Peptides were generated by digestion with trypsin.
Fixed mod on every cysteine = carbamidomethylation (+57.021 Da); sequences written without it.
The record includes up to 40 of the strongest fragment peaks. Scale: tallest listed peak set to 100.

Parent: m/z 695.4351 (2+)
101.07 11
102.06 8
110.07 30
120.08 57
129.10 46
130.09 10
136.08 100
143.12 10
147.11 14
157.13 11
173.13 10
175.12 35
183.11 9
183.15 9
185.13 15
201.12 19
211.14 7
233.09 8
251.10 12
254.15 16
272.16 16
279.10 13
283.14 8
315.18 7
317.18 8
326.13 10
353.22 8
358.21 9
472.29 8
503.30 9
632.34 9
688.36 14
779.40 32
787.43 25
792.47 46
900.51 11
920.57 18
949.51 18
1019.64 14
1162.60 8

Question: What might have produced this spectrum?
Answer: LASVVKPIFIFR
Confidence: very strong

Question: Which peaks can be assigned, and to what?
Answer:
120.08: immonium F
792.47: y6
175.12: y1
920.57: y7
254.15: b3-H2O
272.16: b3
185.13: b2
1019.64: y8
157.13: a2
358.21: internal-PIF
353.22: b4-H2O
Looks chimeric with: YDYGIFEQSIR (2+, m/z 695.84): b2 279.10, y4 503.30, y5 632.34, y6 779.40, y8 949.51